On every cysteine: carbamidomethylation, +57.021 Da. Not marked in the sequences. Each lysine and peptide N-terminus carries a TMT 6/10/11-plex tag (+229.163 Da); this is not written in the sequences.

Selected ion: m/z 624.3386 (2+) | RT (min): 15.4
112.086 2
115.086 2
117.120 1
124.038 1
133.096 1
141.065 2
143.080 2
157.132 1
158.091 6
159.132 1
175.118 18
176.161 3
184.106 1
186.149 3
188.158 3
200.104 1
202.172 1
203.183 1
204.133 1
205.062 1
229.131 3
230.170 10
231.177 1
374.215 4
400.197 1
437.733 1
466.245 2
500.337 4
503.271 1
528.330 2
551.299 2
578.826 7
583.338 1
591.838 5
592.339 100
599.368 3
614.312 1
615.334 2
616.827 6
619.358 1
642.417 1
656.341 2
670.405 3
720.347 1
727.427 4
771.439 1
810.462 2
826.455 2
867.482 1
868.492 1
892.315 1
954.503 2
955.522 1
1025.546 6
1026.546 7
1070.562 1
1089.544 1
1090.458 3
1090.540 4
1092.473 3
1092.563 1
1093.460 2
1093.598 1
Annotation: y1 at 175.12, y4 at 374.22, y8 at 720.35, b4 at 528.33, b5 at 599.37, b6 at 670.41, b7 at 727.43, y1-NH3 at 158.09, y2-NH3 at 229.13, y8-CH4SO at 656.34, y10-CH4SO at 826.46, b8-CH4SO at 810.46, b9-CH4SO at 867.48, a4 at 500.34, precursor-CH4SO 2+ at 592.34, precursor-H2O 2+ at 615.33, immonium R-NH3 at 112.09, whole tag at 230.17
Proposed peptide: GAGLAAGM[Oxidation]GAAR
Probability: 0.99
Elemental formula: C48[13C]4H91N16[15N]O16S; Monoisotopic mass: 1246.6655 Da; Precursor mass error: -2.3 ppm; Explained intensity: 64%; Protein match: Uncharacterized protein (HaLaN_27286, A0A6A0A832); Order not fixed by the main ion series: G1-L4, G9-A11

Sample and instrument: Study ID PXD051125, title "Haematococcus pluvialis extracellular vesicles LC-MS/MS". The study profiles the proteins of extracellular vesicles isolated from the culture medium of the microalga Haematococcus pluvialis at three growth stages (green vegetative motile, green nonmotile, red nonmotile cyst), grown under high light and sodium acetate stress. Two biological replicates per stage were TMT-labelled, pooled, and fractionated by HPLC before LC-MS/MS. Conditions of this sample: organism: Haematococcus pluvialis; material: extracellular vesicles from culture medium; treatment: high light (350 µmol/m2/s) and sodium acetate (45 mM) stress; extract: exosome protein extraction kit, tryptic peptides; method: TMT labelling, HPLC fractionation, LC-MS/MS. Digestion protease: trypsin.